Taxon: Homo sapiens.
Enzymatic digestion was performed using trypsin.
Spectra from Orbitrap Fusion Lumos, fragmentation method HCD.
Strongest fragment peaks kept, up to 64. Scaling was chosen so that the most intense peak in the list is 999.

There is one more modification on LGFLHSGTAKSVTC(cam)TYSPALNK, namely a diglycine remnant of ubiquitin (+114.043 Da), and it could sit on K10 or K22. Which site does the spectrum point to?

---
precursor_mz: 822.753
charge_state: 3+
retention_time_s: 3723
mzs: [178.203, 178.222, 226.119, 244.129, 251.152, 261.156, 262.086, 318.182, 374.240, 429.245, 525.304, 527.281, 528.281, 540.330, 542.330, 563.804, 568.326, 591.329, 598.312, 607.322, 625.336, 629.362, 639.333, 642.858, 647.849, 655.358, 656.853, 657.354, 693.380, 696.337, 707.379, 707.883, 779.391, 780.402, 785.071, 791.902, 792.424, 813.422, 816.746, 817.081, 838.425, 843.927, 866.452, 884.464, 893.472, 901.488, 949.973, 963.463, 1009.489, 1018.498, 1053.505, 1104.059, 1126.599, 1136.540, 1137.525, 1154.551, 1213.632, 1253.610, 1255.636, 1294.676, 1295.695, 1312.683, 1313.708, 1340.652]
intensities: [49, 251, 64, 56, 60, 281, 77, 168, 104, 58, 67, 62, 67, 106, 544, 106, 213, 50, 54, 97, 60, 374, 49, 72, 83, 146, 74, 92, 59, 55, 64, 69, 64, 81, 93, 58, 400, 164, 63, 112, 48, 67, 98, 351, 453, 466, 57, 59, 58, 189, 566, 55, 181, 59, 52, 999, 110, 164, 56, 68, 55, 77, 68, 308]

Checked against y5 at 542.330, y9 at 1053.505 and y10 at 1154.551: K10 fits, no fit for K22. site: K10 | peptide: LGFLHSGTAK(gg)SVTC(cam)TYSPALNK.

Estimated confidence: 99%
Assigned peaks:
| m/z | ion |
|---|---|
| 244.129 | y2-NH3 |
| 251.152 | LH internal |
| 261.156 | y2 |
| 262.086 | TC(cam) internal |
| 318.182 | b3 |
| 374.240 | y3 |
| 429.245 | K(gg)SV internal |
| 525.304 | y5-NH3 |
| 540.330 | a5 |
| 542.330 | y5 |
| 563.804 | b10²⁺ |
| 568.326 | b5 |
| 598.312 | b11-H2O²⁺ |
| 607.322 | b11²⁺ |
| 629.362 | y6 |
| 647.849 | b12-H2O²⁺ |
| 655.358 | b6 |
| 656.853 | b12²⁺ |
| 657.354 | b12²⁺ isotope |
| 707.379 | b13²⁺ |
| 707.883 | b13²⁺ isotope |
| 791.902 | y13²⁺ |
| 792.424 | y7 |
| 813.422 | b8 |
| 816.746 | parent-H2O³⁺ |
| 817.081 | parent-NH3³⁺ |
| 866.452 | b9-H2O |
| 884.464 | b9 |
| 893.472 | y8 |
| 949.973 | y17²⁺ |
| 1009.489 | y18-H2O²⁺ |
| 1018.498 | y18²⁺ |
| 1053.505 | y9 |
| 1126.599 | b10 |
| 1136.540 | y10-H2O |
| 1137.525 | y10-NH3 |
| 1154.551 | y10 |
| 1213.632 | b11 |
| 1253.610 | y11 |
| 1340.652 | y12 |